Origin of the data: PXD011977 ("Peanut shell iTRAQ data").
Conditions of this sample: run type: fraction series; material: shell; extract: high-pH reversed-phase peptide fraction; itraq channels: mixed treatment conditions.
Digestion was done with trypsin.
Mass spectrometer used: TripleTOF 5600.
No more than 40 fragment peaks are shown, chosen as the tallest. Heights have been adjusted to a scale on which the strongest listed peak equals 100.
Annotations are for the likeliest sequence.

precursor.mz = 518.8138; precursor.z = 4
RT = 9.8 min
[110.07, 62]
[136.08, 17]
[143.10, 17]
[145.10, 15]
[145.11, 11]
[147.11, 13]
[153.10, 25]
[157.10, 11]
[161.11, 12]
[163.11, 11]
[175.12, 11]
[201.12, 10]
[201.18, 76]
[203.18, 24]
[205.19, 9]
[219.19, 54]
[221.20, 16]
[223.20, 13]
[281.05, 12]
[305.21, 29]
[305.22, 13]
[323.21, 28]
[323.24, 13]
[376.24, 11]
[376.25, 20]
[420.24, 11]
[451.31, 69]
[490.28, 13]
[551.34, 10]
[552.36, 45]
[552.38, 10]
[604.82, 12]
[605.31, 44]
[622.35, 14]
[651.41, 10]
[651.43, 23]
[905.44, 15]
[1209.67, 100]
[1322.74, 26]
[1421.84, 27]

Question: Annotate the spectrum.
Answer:
m/z 451.31: y1 +K(itraq8)
m/z 552.36: y2 +T
m/z 651.43: y3 +V
m/z 376.25: b1 +(itraq8)-A
m/z 490.28: b2 +N
m/z 605.31: b3 +D
m/z 1209.67: b6 +K(itraq8)GD
m/z 1322.74: b7 +L
m/z 305.21: whole tag

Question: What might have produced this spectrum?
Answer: (itraq8)-ANDK(itraq8)GDLVVTK(itraq8)
ID confidence: 0.99
Other candidates: none

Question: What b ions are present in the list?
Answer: b1, b2, b3, b6 and b7.